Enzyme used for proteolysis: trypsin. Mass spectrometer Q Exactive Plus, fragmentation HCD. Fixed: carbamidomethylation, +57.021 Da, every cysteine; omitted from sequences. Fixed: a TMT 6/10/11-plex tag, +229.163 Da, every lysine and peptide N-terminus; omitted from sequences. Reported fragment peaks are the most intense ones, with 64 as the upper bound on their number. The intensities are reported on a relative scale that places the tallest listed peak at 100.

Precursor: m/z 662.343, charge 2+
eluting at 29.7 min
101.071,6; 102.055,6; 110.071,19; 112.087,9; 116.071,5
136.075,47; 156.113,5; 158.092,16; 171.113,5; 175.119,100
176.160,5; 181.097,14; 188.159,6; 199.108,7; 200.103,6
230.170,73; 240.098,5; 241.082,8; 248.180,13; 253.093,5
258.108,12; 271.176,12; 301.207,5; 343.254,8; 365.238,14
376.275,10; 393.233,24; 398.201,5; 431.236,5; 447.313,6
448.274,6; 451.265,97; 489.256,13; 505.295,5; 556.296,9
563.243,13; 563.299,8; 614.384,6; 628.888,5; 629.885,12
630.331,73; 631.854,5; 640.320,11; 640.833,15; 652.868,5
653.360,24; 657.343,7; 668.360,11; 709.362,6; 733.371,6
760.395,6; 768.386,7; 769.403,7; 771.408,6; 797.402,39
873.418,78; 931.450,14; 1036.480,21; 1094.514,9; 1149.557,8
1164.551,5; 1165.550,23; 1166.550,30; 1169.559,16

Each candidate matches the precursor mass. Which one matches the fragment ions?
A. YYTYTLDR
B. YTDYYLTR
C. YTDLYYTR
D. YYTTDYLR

D
Looking at matched b and y ions, we get 7 for A, 4 for B, 4 for C and 10 for D.

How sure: very strong, 99%
Fragment annotation:
m/z 175.119: y1
m/z 451.265: y3
m/z 873.418: b5
m/z 230.170: whole tag
m/z 136.075: Imm-Y
m/z 393.233: b1
m/z 1036.480: b6
m/z 158.092: y1-NH3
m/z 931.450: y7
m/z 365.238: a1
m/z 271.176: y2-NH3
m/z 112.087: Imm-R-NH3
m/z 556.296: b2
m/z 1149.557: b7
m/z 768.386: y6
m/z 657.343: b3